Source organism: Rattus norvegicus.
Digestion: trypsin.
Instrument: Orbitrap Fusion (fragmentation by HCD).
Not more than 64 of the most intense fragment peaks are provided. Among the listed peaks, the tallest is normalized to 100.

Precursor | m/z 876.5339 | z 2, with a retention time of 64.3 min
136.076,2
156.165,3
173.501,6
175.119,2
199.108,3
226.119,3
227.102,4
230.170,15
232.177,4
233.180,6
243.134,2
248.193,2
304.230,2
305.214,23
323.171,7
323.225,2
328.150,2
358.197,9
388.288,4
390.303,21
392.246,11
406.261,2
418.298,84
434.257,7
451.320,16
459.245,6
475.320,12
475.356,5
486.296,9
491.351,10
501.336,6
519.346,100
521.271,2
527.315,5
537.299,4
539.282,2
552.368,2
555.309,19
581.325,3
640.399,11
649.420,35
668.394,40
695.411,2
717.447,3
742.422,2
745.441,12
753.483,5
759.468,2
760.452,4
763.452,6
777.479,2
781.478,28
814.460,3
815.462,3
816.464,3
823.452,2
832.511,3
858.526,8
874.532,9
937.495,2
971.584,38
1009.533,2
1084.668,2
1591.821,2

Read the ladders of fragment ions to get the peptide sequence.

The 2+ precursor at m/z 876.5339 corresponds to a neutral mass of 1751.053 Da.

y ladder from the C-terminus, baseline water + proton = 19.018:
y1 451.320: +432.302 = K(+304.21)
y2 552.368: +101.048 = T
y3 649.420: +97.052 = P
y4 777.479: +128.059 = Q
y5 874.532: +97.053 = P
y6 971.584: +97.052 = P
y7 1084.668: +113.084 = L/I
What remains between the final y ion and the whole peptide (MH+)? 667.39 = a gap that this step does not resolve

With a proton (1.007) as the starting point, the b ladder from the N-terminus reads:
b1 392.246: +391.239 = S with the terminal +304.21
b2 555.309: +163.063 = Y
b3 668.394: +113.085 = L/I
b4 781.478: +113.084 = L/I

The matched peptide reads [TMTpro]-SYLLPPQPTK[TMTpro] and has a calculated mass of 1751.048 Da. Note that the steps do not separate L from I.

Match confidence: 99%
Annotated peaks:
136.076,imm Y
305.214,cleaved tag
323.171,internal-PPQ
392.246,b1
451.320,y1
486.296,y6++
521.271,internal-PPQPT
527.315,a2
537.299,b2-H2O
552.368,y2
555.309,b2
640.399,a3
649.420,y3
668.394,b3
753.483,a4
759.468,y4-H2O
760.452,y4-NH3
777.479,y4
781.478,b4
874.532,y5
971.584,y6
1084.668,y7